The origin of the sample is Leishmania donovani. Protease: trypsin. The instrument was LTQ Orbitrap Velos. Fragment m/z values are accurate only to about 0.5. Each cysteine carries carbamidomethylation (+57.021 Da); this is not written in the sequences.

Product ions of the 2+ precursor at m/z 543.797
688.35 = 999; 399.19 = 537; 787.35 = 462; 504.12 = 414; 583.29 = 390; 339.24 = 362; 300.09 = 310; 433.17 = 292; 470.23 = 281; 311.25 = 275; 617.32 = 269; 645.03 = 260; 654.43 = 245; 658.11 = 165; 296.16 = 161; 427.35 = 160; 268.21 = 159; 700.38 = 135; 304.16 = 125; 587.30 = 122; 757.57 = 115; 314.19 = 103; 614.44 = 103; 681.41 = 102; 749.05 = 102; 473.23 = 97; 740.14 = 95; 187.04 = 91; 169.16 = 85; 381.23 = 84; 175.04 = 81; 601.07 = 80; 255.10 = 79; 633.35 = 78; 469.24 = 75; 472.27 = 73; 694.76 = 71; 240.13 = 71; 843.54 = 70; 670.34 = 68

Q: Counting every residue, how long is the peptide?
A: It has 10 residues.

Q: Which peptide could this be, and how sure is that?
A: DALVALAEER
Certainty: 99%

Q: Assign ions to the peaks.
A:
169.16,b_2-H2O
175.04,y_1
187.04,b_2
300.09,b_3
304.16,y_2
381.23,b_4-H2O
399.19,b_4
433.17,y_3
470.23,b_5
504.12,y_4
583.29,b_6
617.32,y_5
654.43,b_7
670.34,y_6-H2O
688.35,y_6
787.35,y_7